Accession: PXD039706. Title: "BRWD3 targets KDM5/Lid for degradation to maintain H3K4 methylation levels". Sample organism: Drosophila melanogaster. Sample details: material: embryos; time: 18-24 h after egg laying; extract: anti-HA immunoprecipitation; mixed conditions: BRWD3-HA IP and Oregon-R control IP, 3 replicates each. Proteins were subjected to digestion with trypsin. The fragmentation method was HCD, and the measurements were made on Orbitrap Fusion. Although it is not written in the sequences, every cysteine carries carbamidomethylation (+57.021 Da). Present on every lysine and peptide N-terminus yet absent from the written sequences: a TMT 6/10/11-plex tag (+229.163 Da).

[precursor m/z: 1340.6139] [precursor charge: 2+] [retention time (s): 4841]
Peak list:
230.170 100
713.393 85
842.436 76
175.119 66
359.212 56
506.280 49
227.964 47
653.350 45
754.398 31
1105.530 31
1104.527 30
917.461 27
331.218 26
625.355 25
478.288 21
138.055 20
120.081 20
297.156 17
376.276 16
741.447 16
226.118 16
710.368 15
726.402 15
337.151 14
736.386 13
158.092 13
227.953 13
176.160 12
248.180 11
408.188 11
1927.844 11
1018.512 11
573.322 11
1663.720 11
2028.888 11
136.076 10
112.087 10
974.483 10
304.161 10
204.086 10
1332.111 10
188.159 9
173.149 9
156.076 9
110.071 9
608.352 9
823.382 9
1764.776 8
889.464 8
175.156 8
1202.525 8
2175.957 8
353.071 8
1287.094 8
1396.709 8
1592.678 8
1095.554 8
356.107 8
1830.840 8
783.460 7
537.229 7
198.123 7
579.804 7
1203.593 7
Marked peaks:
175.119,y1
304.161,y2
713.393,y6
842.436,y7
1104.527,y9
359.212,b1
506.280,b2
653.350,b3
754.398,b4
917.461,b5
1018.512,b6
1203.593,b8
158.092,y1-NH3
1202.525,y10-NH3
736.386,b4-H2O
331.218,a1
478.288,a2
625.355,a3
726.402,a4
889.464,a5
1332.111,p-NH3 2+
198.123,int PQ-CO
226.118,int PQ
297.156,int PQA
112.087,imm. R-NH3
120.081,imm. F
136.076,imm. Y
230.170,whole tag
1105.530,y9 iso1
Candidate sequences:
1. EFFTYTANEEDFDEPQALER (99%)
PTMs: only the fixed ones; Formula: C117[13C]4H171N26[15N]O42; Calculated monoisotopic mass: 2679.2179 Da; Precursor error: -1.8 ppm; Matched intensity: 68%; Bonds covered: 12 of 19; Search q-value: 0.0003; Protein: RE59605p (TwdlN, Q8IGM9); Position in protein: 148-167; Protein's organism: Drosophila melanogaster; Order not fixed by the main ion series: A7-N8, E9-D11, F12-D13, P15-L18